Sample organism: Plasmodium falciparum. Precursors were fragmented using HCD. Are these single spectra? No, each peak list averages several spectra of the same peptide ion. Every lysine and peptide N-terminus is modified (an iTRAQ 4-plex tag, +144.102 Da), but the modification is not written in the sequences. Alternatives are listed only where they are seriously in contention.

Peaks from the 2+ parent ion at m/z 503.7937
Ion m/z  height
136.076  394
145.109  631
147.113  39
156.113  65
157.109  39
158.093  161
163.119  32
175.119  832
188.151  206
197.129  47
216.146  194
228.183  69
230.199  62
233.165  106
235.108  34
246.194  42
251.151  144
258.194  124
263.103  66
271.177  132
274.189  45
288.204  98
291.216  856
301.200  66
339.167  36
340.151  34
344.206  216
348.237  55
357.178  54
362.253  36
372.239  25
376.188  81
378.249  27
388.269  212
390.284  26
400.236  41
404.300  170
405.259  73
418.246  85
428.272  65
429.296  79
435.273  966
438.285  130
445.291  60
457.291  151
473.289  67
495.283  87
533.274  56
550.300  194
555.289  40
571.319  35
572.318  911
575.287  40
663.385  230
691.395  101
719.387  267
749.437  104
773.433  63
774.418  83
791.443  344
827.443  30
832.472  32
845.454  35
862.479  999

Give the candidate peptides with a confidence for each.
AQLDFIR
Confidence: 0.99

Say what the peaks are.
145.109: cleaved tag
157.109: y1-H2O
158.093: y1-NH3
175.119: y1
188.151: a1
216.146: b1
235.108: int. DF-CO
263.103: int. DF
271.177: y2-NH3
288.204: y2
344.206: b2
357.178: int. QLD
376.188: int. LDF
418.246: y3-NH3
429.296: a3
435.273: y3
457.291: b3
495.283: parent-NH3(2+)
533.274: y4-NH3
550.300: y4
555.289: b4-NH3
572.318: b4
663.385: y5
691.395: a5
719.387: b5
773.433: y6-H2O
774.418: y6-NH3
791.443: y6
832.472: b6

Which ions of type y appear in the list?
y1, y2, y3, y4, y5 and y6.

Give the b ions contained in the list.
b1, b2, b3, b4, b5 and b6.